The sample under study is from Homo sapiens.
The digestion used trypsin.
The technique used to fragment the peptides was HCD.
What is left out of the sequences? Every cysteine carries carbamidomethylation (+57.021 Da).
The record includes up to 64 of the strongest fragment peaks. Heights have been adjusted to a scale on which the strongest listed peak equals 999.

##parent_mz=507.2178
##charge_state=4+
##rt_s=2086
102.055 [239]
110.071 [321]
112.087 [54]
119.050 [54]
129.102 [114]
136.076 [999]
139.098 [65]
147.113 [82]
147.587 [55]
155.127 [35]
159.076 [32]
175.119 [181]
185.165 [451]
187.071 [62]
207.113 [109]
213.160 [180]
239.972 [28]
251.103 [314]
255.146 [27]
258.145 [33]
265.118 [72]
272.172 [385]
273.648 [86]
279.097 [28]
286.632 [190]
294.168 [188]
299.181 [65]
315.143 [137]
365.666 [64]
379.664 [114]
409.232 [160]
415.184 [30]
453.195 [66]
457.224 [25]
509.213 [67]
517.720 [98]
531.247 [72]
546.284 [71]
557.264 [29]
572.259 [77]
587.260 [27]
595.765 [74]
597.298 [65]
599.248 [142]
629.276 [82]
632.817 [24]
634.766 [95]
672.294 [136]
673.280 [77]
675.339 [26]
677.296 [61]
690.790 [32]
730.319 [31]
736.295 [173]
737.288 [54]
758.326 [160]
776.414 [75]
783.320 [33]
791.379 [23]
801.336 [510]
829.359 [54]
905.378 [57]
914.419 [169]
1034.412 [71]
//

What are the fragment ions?
E immonium (102.055), H immonium (110.071), R-NH3 immonium (112.087), Y immonium (136.076), b2(2+) (147.587), int(GE-CO) (159.076), y1 (175.119), int(GE) (187.071), int(YN(+0.98)-CO) (251.103), y2-NH3 (255.146), y2 (272.172), y4(2+) (273.648), int(YN(+0.98)) (279.097), b4(2+) (286.632), b2 (294.168), b5(2+) (315.143), b6(2+) (379.664), y3 (409.232), b7(2+) (415.184), y7(2+) (453.195), b3 (457.224), y8-NH3(2+) (509.213), y8(2+) (517.720), y4 (546.284), b4 (572.259), y9(2+) (599.248), b5 (629.276), y10(2+) (634.766), y5 (675.339), b6 (758.326), b7 (829.359), y7 (905.378), y8 (1034.412)

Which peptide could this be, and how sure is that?
* RHYN(+0.98)GEAYEDDEHHPR - almost certain

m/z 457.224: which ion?
The ion observed at m/z 457.224 is b3. It represents the first 3 residues (RHY), charge 1+.

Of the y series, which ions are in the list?
y1, y2, y3, y4, y5, y7, y8, y9 and y10.

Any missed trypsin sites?
missed=1; after R1.

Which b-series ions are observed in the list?
b2, b3, b4, b5, b6 and b7.